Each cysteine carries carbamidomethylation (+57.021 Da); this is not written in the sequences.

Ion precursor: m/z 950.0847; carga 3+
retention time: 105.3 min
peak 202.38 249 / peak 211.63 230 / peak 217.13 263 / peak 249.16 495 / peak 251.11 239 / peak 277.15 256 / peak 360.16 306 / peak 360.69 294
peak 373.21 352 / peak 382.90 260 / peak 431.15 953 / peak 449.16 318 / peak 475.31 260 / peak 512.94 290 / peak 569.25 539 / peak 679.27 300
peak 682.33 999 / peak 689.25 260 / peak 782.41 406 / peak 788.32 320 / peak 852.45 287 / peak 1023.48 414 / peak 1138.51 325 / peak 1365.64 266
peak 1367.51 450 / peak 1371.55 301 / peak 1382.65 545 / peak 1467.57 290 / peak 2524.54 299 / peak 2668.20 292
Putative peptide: [Gln->pyro-Glu]-QSYSMVDDTHYGVPFDNGAVIACYR (confidence 0.90)
Mods: cyclisation to pyroglutamate on the N-terminus; Chemical formula: C125H178N32O41S2; Error: +1.9 ppm; Explained intensity: 52%; Backbone bonds with an ion: 9 of 24; Measured neutral mass: 2847.232 Da; Residues whose order the peaks leave open: Q1-S4, M5-V6, D7-G12, P14-F15, N17-G18, A19-V20, A22-R25
Peak assignments:
682.33 y(5)
431.15 b(4)-H2O
1382.65 y(12)
569.25 y(4)
1367.51 b(12)
1023.48 y(9)
1138.51 y(10)
449.16 b(4)
360.16 internal PFD
679.27 b(6)
852.45 y(7)
1365.64 y(12)-NH3

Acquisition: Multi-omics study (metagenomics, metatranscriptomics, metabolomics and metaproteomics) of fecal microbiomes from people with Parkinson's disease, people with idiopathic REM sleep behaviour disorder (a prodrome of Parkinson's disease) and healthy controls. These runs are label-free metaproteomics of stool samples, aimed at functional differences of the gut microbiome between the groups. Protease used: trypsin. Instrument for these spectra: Q Exactive HF.